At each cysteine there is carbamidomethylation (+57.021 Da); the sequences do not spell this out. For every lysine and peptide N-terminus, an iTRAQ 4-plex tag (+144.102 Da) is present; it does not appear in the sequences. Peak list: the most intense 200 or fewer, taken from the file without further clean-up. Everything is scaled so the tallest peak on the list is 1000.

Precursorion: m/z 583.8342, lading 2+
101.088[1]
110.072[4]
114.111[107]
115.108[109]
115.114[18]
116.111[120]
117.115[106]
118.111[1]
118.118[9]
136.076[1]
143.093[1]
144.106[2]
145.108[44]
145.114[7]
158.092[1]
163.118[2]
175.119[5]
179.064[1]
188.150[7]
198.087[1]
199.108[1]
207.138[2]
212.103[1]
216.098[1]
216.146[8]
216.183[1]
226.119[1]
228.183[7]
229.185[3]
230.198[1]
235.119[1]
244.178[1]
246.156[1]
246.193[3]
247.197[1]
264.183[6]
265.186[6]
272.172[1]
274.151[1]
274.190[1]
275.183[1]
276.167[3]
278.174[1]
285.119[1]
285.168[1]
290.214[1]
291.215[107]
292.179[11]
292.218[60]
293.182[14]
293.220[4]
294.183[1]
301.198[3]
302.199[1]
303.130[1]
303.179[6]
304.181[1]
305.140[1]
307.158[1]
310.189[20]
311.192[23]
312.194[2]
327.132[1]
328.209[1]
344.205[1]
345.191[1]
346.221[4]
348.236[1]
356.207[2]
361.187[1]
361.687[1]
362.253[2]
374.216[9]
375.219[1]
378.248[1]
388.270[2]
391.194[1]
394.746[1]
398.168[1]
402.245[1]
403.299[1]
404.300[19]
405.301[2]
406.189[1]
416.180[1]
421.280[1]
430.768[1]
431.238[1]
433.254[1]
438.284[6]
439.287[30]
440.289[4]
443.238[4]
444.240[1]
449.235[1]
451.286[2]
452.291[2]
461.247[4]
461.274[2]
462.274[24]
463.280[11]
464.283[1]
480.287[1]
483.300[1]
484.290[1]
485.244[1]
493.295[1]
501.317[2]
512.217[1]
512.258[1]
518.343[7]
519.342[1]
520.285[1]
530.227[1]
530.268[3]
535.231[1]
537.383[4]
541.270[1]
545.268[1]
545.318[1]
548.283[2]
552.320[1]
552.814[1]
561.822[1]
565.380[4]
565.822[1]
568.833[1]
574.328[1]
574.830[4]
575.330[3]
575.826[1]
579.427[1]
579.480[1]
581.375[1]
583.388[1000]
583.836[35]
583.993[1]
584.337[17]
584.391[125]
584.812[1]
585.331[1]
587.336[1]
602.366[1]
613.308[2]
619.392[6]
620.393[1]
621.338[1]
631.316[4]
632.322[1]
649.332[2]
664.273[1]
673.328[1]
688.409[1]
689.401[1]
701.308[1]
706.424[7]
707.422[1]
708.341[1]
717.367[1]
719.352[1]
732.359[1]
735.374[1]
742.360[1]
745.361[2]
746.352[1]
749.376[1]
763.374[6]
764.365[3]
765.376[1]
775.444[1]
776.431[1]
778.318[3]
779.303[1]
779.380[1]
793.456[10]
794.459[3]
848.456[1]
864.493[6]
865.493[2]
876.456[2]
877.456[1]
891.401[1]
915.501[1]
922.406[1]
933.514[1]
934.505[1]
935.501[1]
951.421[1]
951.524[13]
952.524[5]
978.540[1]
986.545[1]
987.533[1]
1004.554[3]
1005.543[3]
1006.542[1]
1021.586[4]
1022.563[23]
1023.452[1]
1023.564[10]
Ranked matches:
#1 ASASSTNLK [firm, 99%]
Modifications: only the fixed ones | Molecular formula: C43[13C]6H87N13[15N]2O17 | Precursor mass error: -0.7 ppm | Explained intensity: 36% | Bond coverage: 8 of 8 | Neutral mass: 1165.654 Da | Termini: one end was not made by the enzyme | Order not shown by the fragments: none
Annotation: y1 = 291.215; y2 = 404.300; y3 = 518.343; y4 = 619.392; y5 = 706.424; y6 = 793.456; y7 = 864.493; y8 = 951.524; b1 = 216.146; b2 = 303.179; b3 = 374.216; b4 = 461.247; b5 = 548.283; b6 = 649.332; b7 = 763.374; b8 = 876.456; y1-17 = 274.190; y3-17 = 501.317; y4-17 = 602.366; y5-18 = 688.409; y5-17 = 689.401; y6-18 = 775.444; y6-17 = 776.431; y8-18 = 933.514; y8-17 = 934.505; b2-18 = 285.168; b3-18 = 356.207; b4-18 = 443.238; b5-18 = 530.268; b6-18 = 631.316; b7-18 = 745.361; b7-17 = 746.352; a1 = 188.150; a2 = 275.183; a3 = 346.221; a4 = 433.254; a5 = 520.285; a6 = 621.338; a7 = 735.374; a8 = 848.456; prec-18(2+) = 574.830; prec(2+) = 583.836; int TN-18 = 198.087; int TN = 216.098; int STN-18 = 285.119; int STN = 303.130; intact tag = 145.108; reporter ion = 114.111; reporter ion = 115.108; reporter ion = 115.114; reporter ion = 116.111; reporter ion = 117.115; reporter ion+i = 118.118; b2+i = 304.181; b3+i = 375.219; y2+i = 405.301; b4-18+i = 444.240; y3+i = 519.342; prec-18(2+)+i = 575.330; prec(2+)+i = 584.337; y4+i = 620.393; b6-18+i = 632.322; y5+i = 707.422; y6+i = 794.459; y7+i = 865.493; b8+i = 877.456; y8-17+i = 935.501; y8+i = 952.524

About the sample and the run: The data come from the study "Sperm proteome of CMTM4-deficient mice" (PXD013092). Organism: Mus musculus. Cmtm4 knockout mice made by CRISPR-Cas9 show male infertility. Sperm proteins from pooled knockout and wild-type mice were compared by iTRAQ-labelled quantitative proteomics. Conditions of this sample: material: sperm; itraq mix: Cmtm4 knockout and wild type. Digestion enzyme: trypsin. Instrument = Q Exactive.